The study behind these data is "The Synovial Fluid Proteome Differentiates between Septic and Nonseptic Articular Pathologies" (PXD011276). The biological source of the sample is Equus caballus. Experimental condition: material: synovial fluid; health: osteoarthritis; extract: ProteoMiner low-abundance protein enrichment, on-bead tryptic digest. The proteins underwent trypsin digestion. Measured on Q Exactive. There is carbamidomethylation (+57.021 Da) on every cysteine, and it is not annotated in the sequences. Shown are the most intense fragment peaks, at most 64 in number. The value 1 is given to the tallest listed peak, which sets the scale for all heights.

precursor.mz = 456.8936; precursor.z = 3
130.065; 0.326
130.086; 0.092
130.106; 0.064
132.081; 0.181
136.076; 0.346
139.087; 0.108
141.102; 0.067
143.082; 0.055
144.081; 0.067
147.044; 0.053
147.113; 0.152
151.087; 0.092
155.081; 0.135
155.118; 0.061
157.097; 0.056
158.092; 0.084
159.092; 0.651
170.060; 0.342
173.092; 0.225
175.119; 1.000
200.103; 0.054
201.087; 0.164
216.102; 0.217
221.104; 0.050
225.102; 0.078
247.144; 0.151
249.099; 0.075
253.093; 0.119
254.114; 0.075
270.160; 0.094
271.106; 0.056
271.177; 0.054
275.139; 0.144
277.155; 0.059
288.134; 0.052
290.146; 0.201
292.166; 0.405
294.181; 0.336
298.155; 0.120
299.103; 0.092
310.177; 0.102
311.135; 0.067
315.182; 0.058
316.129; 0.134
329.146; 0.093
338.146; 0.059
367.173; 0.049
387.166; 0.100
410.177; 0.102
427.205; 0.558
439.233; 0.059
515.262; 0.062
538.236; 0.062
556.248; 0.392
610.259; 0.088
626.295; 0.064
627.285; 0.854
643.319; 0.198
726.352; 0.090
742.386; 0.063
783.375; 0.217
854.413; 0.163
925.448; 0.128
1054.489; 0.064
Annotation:
mz,ion
175.119,y1 +R
290.146,y2 +D
427.205,y3 +H
556.248,y4 +E
627.285,y5 +A
726.352,y6 +V
783.375,y7 +G
854.413,y8 +A
925.448,y9 +A
1054.489,y10 +E
315.182,b2 +KW
158.092,b2^2
515.262,b4 +EA
643.319,b6 +AG
742.386,b7 +V
410.177,y3-17
538.236,y4-18
610.259,y5-17
298.155,b2-17
626.295,b6-17
143.082,AA internal
157.097,GV internal
173.092,EA-28 internal
200.103,AAG internal
201.087,EA internal
253.093,HD internal
288.134,WE-28 internal
316.129,WE internal
329.146,EAAG internal
338.146,AEH internal
387.166,WEA internal
159.092,imm. W
ID: KWEAAGVAEHDR 99%
Modified residues: none
Error: +0.6 ppm
Share of listed intensity explained: 60%
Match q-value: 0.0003
Neutral mass: 1367.659 Da